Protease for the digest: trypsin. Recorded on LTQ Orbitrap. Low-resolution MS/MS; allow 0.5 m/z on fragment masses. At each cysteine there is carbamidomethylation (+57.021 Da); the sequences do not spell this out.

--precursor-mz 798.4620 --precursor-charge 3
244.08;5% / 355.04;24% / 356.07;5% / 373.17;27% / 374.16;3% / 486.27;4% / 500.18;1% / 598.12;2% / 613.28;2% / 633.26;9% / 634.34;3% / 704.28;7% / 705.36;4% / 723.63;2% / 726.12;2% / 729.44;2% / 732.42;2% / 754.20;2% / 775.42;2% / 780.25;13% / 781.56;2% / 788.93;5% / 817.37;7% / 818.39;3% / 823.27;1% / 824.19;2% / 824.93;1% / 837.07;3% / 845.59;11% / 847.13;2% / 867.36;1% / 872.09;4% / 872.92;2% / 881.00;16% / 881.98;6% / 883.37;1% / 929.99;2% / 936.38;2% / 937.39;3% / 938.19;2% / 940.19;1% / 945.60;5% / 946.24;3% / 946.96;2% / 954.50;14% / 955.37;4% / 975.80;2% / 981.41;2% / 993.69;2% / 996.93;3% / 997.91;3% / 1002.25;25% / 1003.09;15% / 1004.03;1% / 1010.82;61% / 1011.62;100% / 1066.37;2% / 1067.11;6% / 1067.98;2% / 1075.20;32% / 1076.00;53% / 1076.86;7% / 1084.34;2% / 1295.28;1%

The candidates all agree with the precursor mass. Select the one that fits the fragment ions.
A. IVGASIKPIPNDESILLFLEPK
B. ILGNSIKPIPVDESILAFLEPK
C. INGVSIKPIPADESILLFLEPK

Choice B (ILGNSIKPIPVDESILAFLEPK). b and y ions that find a matching peak: 10 for A, 20 for B and 10 for C.

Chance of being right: 0.99
Annotation:
244.08 → y2
355.04 → y3-H2O
373.17 → y3
374.16 → y3 isotope
486.27 → y4
633.26 → y5
634.34 → y5 isotope
704.28 → y6
705.36 → y6 isotope
732.42 → b14(2+)
780.25 → b15-H2O(2+) or b15-NH3(2+)
788.93 → b15(2+)
817.37 → y7
818.39 → y7 isotope
845.59 → b16(2+)
872.09 → b17-H2O(2+)
881.00 → b17(2+)
945.60 → b18-H2O(2+)
954.50 → b18(2+)
1002.25 → b19-H2O(2+)
1010.82 → b19(2+)
1076.00 → b20(2+)